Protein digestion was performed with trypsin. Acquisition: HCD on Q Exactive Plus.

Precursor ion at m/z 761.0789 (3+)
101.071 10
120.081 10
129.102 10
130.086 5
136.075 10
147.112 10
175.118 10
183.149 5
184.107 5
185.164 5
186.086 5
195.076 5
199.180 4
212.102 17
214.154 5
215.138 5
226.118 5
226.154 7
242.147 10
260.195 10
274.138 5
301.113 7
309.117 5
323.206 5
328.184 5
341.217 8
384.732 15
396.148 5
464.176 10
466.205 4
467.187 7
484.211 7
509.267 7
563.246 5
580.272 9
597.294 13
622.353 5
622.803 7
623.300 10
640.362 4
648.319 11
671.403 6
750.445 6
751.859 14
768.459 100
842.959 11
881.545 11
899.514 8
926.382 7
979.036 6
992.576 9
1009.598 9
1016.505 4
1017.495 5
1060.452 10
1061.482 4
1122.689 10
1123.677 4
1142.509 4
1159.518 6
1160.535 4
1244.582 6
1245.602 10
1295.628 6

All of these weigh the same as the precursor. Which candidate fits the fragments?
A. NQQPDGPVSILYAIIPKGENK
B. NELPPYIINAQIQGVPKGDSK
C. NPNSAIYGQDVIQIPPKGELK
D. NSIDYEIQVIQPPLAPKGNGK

NPNSAIYGQDVIQIPPKGELK, option C.

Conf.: 99%
Fragment annotation: 147.11 y1, 260.20 y2, 671.40 y6, 768.46 y7, 384.73 y7++, 881.55 y8, 1009.60 y9, 1122.69 y10, 842.96 y15++, 899.51 y16++, 212.10 b2, 484.21 b5, 597.29 b6, 1060.45 b10, 1159.52 b11, 129.10 y1-H2O, 130.09 y1-NH3, 750.45 y7-H2O, 992.58 y9-NH3, 195.08 b2-NH3, 309.12 b3-NH3, 396.15 b4-NH3, 466.21 b5-H2O, 467.19 b5-NH3, 580.27 b6-NH3, 1142.51 b11-NH3, 184.11 a2, 186.09 internal GQ, 214.15 internal IQ-CO, 226.15 internal PK, 242.15 internal IQ, 301.11 internal GQD, 323.21 internal PPK, 328.18 internal DVI, 341.22 internal VIQ, 464.18 internal YGQD, 509.27 internal PPKGE, 622.35 internal PPKGEL, 101.07 Imm-Q, 136.08 Imm-Y